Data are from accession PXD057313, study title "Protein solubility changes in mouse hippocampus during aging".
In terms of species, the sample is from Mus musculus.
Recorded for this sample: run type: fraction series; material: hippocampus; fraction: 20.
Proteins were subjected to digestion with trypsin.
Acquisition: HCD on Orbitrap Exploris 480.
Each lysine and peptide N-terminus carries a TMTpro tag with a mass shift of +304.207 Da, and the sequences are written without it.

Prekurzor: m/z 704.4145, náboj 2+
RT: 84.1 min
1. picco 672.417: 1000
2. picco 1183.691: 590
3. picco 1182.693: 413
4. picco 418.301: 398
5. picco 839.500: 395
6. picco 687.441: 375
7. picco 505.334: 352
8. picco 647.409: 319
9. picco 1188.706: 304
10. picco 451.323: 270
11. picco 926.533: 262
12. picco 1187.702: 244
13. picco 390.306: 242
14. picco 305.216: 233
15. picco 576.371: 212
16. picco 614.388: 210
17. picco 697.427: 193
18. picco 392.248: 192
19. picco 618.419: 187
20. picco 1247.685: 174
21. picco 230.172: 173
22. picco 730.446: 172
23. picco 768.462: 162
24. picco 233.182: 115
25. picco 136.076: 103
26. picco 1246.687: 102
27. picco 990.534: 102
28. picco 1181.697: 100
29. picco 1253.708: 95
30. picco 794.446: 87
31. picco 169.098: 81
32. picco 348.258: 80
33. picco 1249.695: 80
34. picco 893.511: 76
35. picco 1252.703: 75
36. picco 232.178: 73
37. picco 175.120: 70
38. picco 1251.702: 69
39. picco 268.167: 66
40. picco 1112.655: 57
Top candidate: ISAAM[Oxidation]YK, 0.99
Modifications: oxidation on M5
Share of listed intensity explained: 56%
Bonds covered: 6 of 6
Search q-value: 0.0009
From protein: Cytoplasmic FMR1-interacting protein 2 (Cyfip2, Q5SQX6)
Residues: 771-777
Protein's organism: Mus musculus
Order not shown by the fragments: none
Interpreted peaks: immonium Y (136.08) | cleaved tag (305.22) | a1 (390.31) | b1 (418.30) | y1 (451.32) | b2 (505.33) | b3 (576.37) | y2 (614.39) | b4 (647.41) | parent-CH4SO(2+) (672.42) | y3-CH4SO (697.43) | b5-CH4SO (730.45) | y4-CH4SO (768.46) | b5 (794.45) | y5-CH4SO (839.50) | b6-CH4SO (893.51) | y6-CH4SO (926.53) | y6 (990.53)